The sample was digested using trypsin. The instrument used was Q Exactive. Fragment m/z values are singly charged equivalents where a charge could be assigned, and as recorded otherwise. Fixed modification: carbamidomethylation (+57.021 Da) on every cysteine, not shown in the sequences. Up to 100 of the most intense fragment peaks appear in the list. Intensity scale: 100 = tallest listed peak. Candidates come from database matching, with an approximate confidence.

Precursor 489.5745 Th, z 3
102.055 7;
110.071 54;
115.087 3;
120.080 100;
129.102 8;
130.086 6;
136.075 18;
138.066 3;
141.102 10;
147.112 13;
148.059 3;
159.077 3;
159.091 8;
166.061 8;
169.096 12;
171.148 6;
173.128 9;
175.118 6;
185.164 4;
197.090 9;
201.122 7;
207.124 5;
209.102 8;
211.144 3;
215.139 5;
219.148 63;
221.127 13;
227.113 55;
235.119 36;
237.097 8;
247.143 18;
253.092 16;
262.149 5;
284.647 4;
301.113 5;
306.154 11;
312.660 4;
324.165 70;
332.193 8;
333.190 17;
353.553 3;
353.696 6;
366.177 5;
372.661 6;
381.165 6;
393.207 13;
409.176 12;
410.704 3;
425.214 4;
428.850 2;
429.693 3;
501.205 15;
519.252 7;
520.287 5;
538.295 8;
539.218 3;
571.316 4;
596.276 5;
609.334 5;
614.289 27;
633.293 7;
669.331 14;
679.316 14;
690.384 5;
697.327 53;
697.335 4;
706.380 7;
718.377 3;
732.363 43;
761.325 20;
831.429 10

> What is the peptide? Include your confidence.
TFHDLM[Oxidation]PAITPHA [0.99]

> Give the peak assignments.
| m/z | ion |
|---|---|
| 120.080 | imm(F) |
| 324.165 | y3 |
| 227.113 | y2 |
| 110.071 | imm(H) |
| 697.327 | b6-CH4SO |
| 235.119 | int(PH) |
| 614.289 | b5 |
| 761.325 | b6 |
| 253.092 | int(HD) |
| 501.205 | b4 |
| 221.127 | a2 |
| 169.096 | int(PA) |
| 306.154 | y3-H2O |
| 141.102 | int(PA-CO) |
| 538.295 | y5 |
| 209.102 | y2-H2O |
| 706.380 | y7 |
| 353.696 | y7(2+) |
| 381.165 | b6(2+) |
| 207.124 | int(PH-CO) |
| 520.287 | y5-H2O |
| 609.334 | y6 |
| 366.177 | int(HDL) |
| 215.139 | int(IT) |
| 596.276 | b5-H2O |
| 425.214 | y4 |
| 429.693 | b7(2+) |

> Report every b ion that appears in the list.
b4, b5, b6 and b7.